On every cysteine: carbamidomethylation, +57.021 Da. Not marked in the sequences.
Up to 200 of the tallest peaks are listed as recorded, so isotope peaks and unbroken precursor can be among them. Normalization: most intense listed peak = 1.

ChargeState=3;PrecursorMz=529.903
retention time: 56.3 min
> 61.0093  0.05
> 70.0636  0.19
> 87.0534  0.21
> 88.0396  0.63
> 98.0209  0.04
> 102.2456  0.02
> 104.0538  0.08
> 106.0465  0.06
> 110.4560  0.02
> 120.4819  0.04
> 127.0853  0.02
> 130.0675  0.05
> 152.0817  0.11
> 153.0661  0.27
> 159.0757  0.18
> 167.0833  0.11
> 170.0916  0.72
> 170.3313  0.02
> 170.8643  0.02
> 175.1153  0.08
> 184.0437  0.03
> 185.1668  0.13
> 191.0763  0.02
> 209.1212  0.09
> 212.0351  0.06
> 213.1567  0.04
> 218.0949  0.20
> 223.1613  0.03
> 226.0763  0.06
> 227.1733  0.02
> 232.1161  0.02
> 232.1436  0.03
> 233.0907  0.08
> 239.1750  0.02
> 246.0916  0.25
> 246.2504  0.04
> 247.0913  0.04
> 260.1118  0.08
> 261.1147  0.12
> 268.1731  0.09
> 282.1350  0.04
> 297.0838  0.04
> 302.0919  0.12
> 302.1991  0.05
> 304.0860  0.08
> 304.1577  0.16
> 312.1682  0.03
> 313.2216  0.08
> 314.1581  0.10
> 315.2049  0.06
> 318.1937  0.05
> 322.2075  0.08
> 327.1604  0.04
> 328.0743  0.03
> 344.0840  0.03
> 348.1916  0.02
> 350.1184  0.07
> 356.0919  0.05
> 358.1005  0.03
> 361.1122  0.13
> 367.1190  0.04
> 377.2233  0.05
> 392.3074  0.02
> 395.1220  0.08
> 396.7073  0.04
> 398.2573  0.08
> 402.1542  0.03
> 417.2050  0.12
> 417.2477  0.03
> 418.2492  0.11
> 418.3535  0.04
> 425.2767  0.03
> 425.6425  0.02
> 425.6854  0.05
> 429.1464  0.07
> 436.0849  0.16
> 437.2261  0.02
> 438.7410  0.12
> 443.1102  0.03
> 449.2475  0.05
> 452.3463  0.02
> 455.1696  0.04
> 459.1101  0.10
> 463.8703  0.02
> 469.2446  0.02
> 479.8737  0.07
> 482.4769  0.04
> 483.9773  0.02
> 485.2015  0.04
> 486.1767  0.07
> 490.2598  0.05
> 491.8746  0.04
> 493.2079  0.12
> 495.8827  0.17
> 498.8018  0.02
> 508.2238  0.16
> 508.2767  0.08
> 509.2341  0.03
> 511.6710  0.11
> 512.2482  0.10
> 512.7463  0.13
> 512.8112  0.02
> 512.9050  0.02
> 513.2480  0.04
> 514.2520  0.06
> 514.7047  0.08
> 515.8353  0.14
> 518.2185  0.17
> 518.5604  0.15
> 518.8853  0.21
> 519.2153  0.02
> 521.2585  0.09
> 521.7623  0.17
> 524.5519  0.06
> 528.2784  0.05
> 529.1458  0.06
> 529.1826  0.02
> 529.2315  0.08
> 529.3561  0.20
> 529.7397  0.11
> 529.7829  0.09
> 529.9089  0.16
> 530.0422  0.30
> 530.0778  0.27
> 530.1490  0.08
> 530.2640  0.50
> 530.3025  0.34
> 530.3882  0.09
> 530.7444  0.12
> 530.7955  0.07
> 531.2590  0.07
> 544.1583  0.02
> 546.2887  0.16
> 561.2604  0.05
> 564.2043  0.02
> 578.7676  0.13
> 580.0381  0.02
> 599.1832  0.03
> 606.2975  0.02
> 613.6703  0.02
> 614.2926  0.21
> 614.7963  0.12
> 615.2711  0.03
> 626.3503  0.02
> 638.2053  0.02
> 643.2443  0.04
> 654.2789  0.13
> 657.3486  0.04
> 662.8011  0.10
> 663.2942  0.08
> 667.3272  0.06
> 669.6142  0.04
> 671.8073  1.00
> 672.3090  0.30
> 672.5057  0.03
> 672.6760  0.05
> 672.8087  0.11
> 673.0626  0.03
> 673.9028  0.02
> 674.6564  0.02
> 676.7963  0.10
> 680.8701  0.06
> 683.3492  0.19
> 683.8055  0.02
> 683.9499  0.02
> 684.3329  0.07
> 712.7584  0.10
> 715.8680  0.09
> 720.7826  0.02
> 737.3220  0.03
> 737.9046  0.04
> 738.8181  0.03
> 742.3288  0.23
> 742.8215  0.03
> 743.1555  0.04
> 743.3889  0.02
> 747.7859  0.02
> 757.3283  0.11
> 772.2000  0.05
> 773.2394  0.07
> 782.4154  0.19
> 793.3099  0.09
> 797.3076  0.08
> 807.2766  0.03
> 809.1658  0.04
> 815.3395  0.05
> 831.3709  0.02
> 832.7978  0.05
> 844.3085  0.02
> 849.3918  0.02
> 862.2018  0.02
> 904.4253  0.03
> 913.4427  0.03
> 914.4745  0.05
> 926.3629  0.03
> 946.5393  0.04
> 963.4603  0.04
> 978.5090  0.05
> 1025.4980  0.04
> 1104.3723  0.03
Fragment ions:
| m/z | ion |
|---|---|
| 304.1577 | y2 +ER |
| 417.2477 | y3 +I |
| 546.2887 | y4 +E |
| 683.3492 | y5 +H |
| 782.4154 | y6 +V |
| 913.4427 | y7 +M |
| 521.2585 | y8^2+ +Q |
| 578.7676 | y9^2+ +D |
| 614.2926 | y10^2+ +A |
| 671.8073 | y11^2+ +D |
| 737.3220 | y12^2+ +M |
| 246.0916 | b2 +NM |
| 361.1122 | b3 +D |
| 528.2784 | y4-H2O |
| 512.2482 | y8-H2O^2+ |
| 512.7463 | y8-NH3^2+ |
| 662.8011 | y11-H2O^2+ |
| 663.2942 | y11-NH3^2+ |
| 218.0949 | a2 |
| 509.2341 | int. HEIE |
| 88.0396 | imm. D |
| 104.0538 | imm. M |
| 513.2480 | y8-NH3^2+ 13C |
| 614.7963 | y10^2+ 13C |
| 672.3090 | y11^2+ 13C |
| 672.8087 | y11^2+ 13C2 |
Peptide matches: {"NMDADQMVHEIER": "99%"}
Modifications: none
Formula: C63H102N20O24S2
Theoretical neutral mass: 1586.6817 Da
Explained intensity: 26%
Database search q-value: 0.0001
Observed mass: 1586.687 Da
Order not fixed by the main ion series: E12-R13

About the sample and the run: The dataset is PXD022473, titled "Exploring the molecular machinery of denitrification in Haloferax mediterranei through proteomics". The material is from Haloferax mediterranei ATCC 33500. Sample conditions: strain: R-4 (ATCC 33500); material: membrane fraction (detergent micelles); genotype: wild type; treatment: anaerobic with 50 mM nitrate (denitrifying); time: 6 days anaerobic incubation; medium: 20% salt water with 0.5% yeast extract; extract: Triton X-100 solubilised membrane proteins; method: reversed-phase peptide LC, positive ESI QTOF, Auto MS/MS. Digestion was done with trypsin. These are CID spectra.